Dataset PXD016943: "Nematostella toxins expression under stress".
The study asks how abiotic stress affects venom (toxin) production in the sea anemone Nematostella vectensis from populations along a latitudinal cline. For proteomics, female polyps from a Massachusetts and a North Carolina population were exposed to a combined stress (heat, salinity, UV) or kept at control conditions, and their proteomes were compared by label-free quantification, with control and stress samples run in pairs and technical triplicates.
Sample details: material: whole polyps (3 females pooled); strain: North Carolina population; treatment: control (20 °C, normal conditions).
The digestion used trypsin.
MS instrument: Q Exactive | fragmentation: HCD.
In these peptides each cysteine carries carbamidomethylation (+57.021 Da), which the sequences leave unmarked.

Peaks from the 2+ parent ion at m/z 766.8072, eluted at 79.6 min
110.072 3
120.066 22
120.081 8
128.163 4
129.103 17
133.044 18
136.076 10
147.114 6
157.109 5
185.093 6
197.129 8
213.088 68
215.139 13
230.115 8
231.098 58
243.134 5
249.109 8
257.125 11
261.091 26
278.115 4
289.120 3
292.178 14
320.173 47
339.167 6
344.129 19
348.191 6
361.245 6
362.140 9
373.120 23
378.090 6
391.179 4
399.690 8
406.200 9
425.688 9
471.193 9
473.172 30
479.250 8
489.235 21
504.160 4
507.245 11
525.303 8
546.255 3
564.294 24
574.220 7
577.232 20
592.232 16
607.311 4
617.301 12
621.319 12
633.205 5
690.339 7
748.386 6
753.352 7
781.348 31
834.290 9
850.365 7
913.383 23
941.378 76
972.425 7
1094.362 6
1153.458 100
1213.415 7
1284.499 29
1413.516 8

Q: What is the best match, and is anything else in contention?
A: RYPFGCCPDMET (0.99)

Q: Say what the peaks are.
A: y1 (120.066) | F immonium (120.081) | C(cam) immonium (133.044) | Y immonium (136.076) | PD-CO internal (185.093) | PD internal (213.088) | y2-H2O (231.098) | y2 (249.109) | ME internal (261.091) | a2 (292.178) | b2 (320.173) | PDM internal (344.129) | y3-H2O (362.140) | CPD internal (373.120) | GCC internal (378.090) | b6(2+) (391.179) | b7(2+) (471.193) | PDME internal (473.172) | CPDM internal (504.160) | b4 (564.294) | y5-H2O (574.220) | b9(2+) (577.232) | y5 (592.232) | b5 (621.319) | a6 (753.352) | b6 (781.348) | a7 (913.383) | b7 (941.378) | b9 (1153.458) | b10 (1284.499)

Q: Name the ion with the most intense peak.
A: m/z 1153.458 is assigned as b9, that is, the first 9 residues (RYPFGCCPD), charge 1+.

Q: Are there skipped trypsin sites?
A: 1, after R1.

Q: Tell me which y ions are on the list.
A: y1, y2 and y5.